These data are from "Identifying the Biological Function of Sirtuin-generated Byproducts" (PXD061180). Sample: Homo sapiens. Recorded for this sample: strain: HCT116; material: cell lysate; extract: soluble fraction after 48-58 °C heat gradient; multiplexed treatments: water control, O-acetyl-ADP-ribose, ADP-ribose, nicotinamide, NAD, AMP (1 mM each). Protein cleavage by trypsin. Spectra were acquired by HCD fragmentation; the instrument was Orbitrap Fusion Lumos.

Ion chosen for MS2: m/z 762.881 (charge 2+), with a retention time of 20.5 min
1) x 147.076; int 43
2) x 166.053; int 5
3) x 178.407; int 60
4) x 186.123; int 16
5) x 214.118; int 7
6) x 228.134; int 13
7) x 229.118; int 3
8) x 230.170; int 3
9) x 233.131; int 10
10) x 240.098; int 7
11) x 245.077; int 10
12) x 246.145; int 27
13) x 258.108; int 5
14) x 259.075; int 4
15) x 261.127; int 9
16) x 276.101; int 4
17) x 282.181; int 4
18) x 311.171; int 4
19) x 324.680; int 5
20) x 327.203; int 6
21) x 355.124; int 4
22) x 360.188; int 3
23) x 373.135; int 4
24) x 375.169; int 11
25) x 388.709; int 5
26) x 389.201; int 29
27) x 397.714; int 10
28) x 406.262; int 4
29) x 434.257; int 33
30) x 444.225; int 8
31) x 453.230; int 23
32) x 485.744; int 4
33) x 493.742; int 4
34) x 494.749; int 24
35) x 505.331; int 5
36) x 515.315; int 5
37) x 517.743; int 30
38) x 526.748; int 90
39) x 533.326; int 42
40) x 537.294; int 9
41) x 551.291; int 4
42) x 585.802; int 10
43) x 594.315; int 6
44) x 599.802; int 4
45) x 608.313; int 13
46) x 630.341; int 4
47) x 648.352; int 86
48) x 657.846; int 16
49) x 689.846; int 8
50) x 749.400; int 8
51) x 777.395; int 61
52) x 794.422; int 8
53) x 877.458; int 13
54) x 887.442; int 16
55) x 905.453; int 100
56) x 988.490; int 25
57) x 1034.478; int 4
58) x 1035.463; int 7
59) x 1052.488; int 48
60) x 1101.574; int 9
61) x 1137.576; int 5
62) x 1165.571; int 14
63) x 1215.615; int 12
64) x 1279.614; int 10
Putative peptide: [+304.2071]-EVDEQM[+15.9949]LNVQ
Est. probability: 99%
Lower-ranked matches: n/a
Formula: C57[13C]7H106N14[15N]2O24S; Intensity explained: 64%; Bond coverage: 9 of 9; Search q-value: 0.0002; Observed mass: 1523.747 Da; Termini: one end was not made by the enzyme; Stretches of unproven order: none
Explained peaks:
| m/z | ion |
|---|---|
| 147.076 | y1 |
| 186.123 | int(NV-CO) |
| 214.118 | int(NV) |
| 228.134 | y2-H2O |
| 229.118 | y2-NH3 |
| 233.131 | int(M[+15.9949]L-CO) |
| 240.098 | int(EQ-H2O) |
| 245.077 | int(DE) |
| 246.145 | y2 |
| 258.108 | int(EQ) |
| 261.127 | int(M[+15.9949]L) |
| 276.101 | int(QM[+15.9949]) |
| 327.203 | int(LNV) |
| 355.124 | int(DEQ-H2O) |
| 360.188 | y3 |
| 373.135 | int(DEQ) |
| 375.169 | int(M[+15.9949]LN) |
| 406.262 | a1 |
| 434.257 | b1 |
| 505.331 | a2 |
| 515.315 | b2-H2O |
| 533.326 | b2 |
| 630.341 | b3-H2O |
| 648.352 | b3 |
| 749.400 | a4 |
| 777.395 | b4 |
| 877.458 | a5 |
| 887.442 | b5-H2O |
| 905.453 | b5 |
| 988.490 | b6-CH4SO |
| 1034.478 | b6-H2O |
| 1035.463 | b6-NH3 |
| 1052.488 | b6 |
| 1101.574 | b7-CH4SO |
| 1137.576 | a7 |
| 1165.571 | b7 |
| 1215.615 | b8-CH4SO |
| 1279.614 | b8 |